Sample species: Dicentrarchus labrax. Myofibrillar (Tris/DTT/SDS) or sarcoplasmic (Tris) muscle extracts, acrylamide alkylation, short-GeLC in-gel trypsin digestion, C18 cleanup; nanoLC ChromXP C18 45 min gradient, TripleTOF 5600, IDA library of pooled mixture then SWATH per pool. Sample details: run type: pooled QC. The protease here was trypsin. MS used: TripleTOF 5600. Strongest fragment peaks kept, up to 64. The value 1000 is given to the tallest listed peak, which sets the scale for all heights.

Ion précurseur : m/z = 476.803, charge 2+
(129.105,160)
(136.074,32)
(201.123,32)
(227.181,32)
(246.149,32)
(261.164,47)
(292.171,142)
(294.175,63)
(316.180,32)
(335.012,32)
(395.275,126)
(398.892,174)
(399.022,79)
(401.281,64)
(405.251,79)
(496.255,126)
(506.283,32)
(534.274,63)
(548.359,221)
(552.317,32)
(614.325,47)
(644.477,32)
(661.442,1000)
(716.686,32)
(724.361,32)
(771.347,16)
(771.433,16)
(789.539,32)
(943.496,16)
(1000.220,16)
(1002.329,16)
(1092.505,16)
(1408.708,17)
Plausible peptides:
- YKLFLLR (confidence 98%)
Modified residues: none
Theoretical neutral mass: 951.5906 Da
Matched intensity: 60%
Cleavages seen: 4 of 6
Protein: Phosphoglycerate mutase (bpgm, A0A8C4IKB8)
Residues: 4-10
Precursor neutral mass: 951.591 Da
Marked peaks: y5 at 661.442 | y4 at 548.359 | b2 at 292.171 | y6++ at 395.275 | b3 at 405.251 | y3 at 401.281 | Imm-Y at 136.074 | b4 at 552.317 | y6 at 789.539